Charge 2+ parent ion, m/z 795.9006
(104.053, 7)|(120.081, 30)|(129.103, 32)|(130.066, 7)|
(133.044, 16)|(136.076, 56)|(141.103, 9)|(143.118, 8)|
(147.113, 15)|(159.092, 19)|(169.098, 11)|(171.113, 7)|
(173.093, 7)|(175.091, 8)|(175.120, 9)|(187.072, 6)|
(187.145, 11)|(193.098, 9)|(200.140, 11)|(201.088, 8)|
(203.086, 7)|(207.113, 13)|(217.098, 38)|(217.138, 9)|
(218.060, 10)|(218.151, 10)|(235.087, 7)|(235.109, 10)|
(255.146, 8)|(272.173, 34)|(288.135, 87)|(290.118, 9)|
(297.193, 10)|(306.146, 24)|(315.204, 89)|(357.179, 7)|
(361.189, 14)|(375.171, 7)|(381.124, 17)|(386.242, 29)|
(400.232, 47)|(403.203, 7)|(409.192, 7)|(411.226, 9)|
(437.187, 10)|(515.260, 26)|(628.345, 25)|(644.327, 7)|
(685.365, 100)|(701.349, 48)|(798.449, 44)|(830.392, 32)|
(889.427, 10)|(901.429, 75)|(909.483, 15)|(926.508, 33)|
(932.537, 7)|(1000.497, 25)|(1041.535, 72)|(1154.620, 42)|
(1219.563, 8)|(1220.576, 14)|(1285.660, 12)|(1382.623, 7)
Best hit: FSAMLDQLGIDQPR - 0.99
Formula: C69H111N19O22S
Precursor mass error: -0.3 ppm
Explained intensity: 53%
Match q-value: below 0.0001
Precursor neutral mass: 1589.787 Da
Order not shown by the fragments: F1-S2
Identified fragments: 175.120: y1 | 272.173: y2 | 400.232: y3 | 515.260: y4 | 628.345: y5 | 685.365: y6 | 798.449: y7 | 926.508: y8 | 1041.535: y9 | 1154.620: y10 | 1285.660: y11 | 235.109: b2 | 306.146: b3 | 437.187: b4 | 255.146: y2-NH3 | 909.483: y8-NH3 | 217.098: b2-H2O | 288.135: b3-H2O | 207.113: a2 | 409.192: a4 | 143.118: int. LG-CO | 171.113: int. LG | 175.091: int. AM-CO | 203.086: int. AM | 290.118: int. SAM | 357.179: int. LDQ | 403.203: int. SAML | 104.053: immonium M | 120.081: immonium F
Further peaks fit a co-eluting peptide: AKEWIC(+57.02)TIC(+57.02)GYVAEGEEAPAK/3 at m/z 794.71, with 147.113: y1 | 200.140: b2 | 218.151: y2 | 315.204: y3 | 386.242: y4 | 644.327: y6 | 701.349: y7 | 830.392: y8 | 889.427: b7 | 901.429: y9 | 1000.497: y10 | 1219.563: b10 | 1220.576: y12 | 1382.623: b11

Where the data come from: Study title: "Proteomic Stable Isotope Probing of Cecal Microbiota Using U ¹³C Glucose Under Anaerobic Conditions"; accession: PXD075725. The sample: organism: mouse cecal microbiota; treatment: 100% U-13C glucose labelling; medium: deoxygenated M9 medium with 0.3 g/L sodium thioglycolate; setting: anaerobic incubation. The protein sample was treated with trypsin for digestion. Fragment spectra were generated by HCD and measured on Orbitrap Fusion Lumos.